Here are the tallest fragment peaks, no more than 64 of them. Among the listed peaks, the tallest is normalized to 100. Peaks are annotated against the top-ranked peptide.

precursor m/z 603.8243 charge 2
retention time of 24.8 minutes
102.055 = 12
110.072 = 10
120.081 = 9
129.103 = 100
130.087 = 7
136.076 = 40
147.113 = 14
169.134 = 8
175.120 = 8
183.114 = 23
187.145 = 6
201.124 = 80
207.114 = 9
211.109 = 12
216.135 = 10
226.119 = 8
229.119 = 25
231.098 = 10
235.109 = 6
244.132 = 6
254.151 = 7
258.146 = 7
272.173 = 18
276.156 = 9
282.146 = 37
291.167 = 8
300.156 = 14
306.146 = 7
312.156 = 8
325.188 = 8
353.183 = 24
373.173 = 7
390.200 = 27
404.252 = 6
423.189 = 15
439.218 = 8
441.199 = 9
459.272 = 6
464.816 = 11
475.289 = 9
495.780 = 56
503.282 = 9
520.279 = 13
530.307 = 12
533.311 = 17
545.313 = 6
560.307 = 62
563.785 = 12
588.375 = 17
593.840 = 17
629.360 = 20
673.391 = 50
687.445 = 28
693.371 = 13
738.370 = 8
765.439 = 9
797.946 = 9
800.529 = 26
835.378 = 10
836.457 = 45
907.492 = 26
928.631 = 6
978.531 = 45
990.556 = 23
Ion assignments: 102.055 = a(1); 129.103 = y(1)-H2O; 130.087 = y(1)-NH3; 136.076 = immonium Y; 147.113 = y(1); 201.124 = a(2); 207.114 = int. AY-CO; 211.109 = b(2)-H2O; 229.119 = b(2); 235.109 = int. AY; 258.146 = y(2)-H2O; 276.156 = y(2); 282.146 = b(3)-H2O; 300.156 = b(3); 306.146 = int. AAY; 353.183 = b(4)-H2O; 373.173 = y(3)-NH3; 390.200 = y(3); 503.282 = y(4); 560.307 = y(5); 673.391 = y(6); 836.457 = y(7); 907.492 = y(8); 978.531 = y(9)
Peptide: EVAAYLGINEK
ID confidence: 99%
PTMs: none; Calculated mass: 1205.6292 Da; Error: +4.0 ppm; Intensity explained: 57%; Species: Nitratidesulfovibrio vulgaris; Order not fixed by the main ion series: E1-V2
Apparently also in the isolation window: YDKLVLALGSK/2 at m/z 603.86, with 291.167 = y(3); 404.252 = y(4); 475.289 = y(5); 520.279 = b(4); 588.375 = y(6); 687.445 = y(7); 800.529 = y(8)

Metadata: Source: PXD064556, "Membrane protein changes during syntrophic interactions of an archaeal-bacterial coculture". Organisms in this study: Nitratidesulfovibrio vulgaris str. Hildenborough and Methanococcus maripaludis S2. The sample: material: whole cells; medium: CCMA medium, anaerobic, 37 °C; time: stationary phase. Proteins were digested with trypsin. The fragmentation method was HCD, and the measurements were made on Orbitrap Exploris 480.